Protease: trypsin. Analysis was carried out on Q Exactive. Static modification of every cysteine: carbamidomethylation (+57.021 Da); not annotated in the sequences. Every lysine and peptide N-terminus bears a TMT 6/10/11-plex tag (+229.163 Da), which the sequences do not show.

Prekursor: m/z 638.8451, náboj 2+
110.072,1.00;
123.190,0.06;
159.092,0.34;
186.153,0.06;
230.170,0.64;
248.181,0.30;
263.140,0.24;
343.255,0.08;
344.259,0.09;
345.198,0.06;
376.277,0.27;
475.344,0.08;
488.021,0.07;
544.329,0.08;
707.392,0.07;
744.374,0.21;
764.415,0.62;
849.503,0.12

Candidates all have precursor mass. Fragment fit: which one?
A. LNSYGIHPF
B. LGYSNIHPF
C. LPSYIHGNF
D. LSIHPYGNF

Chosen: A (LNSYGIHPF). The b and y ion matches total 5 for A, 3 for B, 1 for C and 1 for D.

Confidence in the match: very strong, 99%
Identified fragments: 110.072 = Imm-H; 230.170 = cleaved tag; 263.140 = y2; 343.255 = b1; 544.329 = b3; 707.392 = b4; 764.415 = b5